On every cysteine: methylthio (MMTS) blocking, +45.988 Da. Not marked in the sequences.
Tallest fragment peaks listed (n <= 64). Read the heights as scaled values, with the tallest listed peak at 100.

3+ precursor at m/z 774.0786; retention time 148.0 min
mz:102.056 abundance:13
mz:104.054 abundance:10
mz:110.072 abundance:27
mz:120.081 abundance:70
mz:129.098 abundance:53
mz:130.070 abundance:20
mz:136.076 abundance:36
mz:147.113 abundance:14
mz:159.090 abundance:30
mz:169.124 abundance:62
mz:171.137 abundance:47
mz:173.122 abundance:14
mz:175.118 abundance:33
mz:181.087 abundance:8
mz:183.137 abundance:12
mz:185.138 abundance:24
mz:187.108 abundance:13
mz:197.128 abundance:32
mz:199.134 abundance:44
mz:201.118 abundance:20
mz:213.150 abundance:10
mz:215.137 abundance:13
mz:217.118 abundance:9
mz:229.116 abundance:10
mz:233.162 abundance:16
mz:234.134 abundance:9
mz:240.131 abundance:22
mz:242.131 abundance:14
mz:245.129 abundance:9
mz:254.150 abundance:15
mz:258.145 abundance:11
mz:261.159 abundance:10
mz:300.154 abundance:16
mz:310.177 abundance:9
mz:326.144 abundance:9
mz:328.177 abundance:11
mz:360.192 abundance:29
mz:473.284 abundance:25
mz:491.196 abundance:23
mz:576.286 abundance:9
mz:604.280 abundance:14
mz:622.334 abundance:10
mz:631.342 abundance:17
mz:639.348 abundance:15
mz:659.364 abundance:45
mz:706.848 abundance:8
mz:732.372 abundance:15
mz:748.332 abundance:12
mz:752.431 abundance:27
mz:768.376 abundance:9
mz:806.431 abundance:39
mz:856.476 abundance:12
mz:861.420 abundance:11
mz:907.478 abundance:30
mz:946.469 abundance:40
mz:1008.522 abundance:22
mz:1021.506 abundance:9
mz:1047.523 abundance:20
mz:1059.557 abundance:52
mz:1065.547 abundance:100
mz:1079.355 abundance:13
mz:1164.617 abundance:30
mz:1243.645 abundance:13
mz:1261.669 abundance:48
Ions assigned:
1065.55,y9
120.08,imm. F
1059.56,b9
1261.67,y11
659.36,y5
946.47,b8
806.43,y6
175.12,y1
197.13,internal PV
1164.62,y10
907.48,y7
159.09,imm. W
473.28,y4
491.20,internal PFMD
1008.52,y8
1047.52,y9-18
631.34,y11^2
254.15,internal PVG
604.28,internal PFMDL
1243.65,y11-18
102.06,imm. E
258.15,internal EK
622.33,y11-18^2
104.05,imm. M
229.12,internal VE
245.13,internal PF
310.18,b3-18
Sequence: VVEKPFMDLPVGTTFWLGQR
Confidence: confident
Also possible: none close
Elemental formula: C109H166N26O28S; Theoretical neutral mass: 2319.2086 Da; Mass error: +2.3 ppm; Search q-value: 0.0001; Neutral mass: 2319.214 Da; Order taken from the database: V1-D8, L17-Q19

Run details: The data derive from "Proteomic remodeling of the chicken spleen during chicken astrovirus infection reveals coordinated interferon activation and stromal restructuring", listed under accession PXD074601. This sample is of Gallus gallus origin. The sample: strain: specific-pathogen-free White Leghorn; material: spleen; time: 4 days post-infection. The peptides come from proteins digested with trypsin. MS instrument: Q Exactive.